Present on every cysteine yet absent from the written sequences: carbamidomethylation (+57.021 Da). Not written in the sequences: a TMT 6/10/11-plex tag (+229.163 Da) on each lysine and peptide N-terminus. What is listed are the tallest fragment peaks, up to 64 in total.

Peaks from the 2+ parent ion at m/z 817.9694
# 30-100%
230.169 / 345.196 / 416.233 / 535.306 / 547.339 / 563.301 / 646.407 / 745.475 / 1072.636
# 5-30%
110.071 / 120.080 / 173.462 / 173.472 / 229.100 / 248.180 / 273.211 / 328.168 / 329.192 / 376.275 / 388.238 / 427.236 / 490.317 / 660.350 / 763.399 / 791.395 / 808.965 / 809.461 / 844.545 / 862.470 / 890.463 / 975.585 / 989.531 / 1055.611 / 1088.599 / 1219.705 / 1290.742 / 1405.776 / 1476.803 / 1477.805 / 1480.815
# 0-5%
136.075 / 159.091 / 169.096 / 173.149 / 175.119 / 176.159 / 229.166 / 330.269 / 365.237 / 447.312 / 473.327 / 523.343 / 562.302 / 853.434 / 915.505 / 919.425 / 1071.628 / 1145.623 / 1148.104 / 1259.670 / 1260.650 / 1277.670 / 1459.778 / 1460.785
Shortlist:
1. DAFPMVVVGNK [very strong]
Modified residues: only the fixed ones | Monoisotopic mass: 1633.9267 Da | Precursor error: -1.5 ppm | Bond coverage: 10 of 10 | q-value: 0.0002 | Taxon: Chaetomium thermophilum | Stretches of unproven order: none
Peaks accounted for: 376.275 [y1], 490.317 [y2], 547.339 [y3], 646.407 [y4], 745.475 [y5], 844.545 [y6], 975.585 [y7], 1072.636 [y8], 1219.705 [y9], 1290.742 [y10], 345.196 [b1], 416.233 [b2], 563.301 [b3], 660.350 [b4], 791.395 [b5], 890.463 [b6], 989.531 [b7], 1088.599 [b8], 1145.623 [b9], 1259.670 [b10], 1055.611 [y8-NH3], 388.238 [a2], 535.306 [a3], 763.399 [a5], 862.470 [a6], 808.965 [prec-H2O^2], 809.461 [prec-NH3^2], 229.100 [internal PM], 328.168 [internal PMV], 427.236 [internal PMVV], 120.080 [imm F], 230.169 [cleaved tag]

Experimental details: The sample analysed here came from Thermochaetoides thermophila. Recorded for this sample: strain: CGMCC 3.17990; material: mycelium; medium: CCM medium; time: 3 days growth; temperature: 30, 50 and 55 °C mixed in one TMT set; fraction: 14. The protein sample was treated with trypsin for digestion. The spectra come from Q Exactive Plus, and fragmentation was by HCD.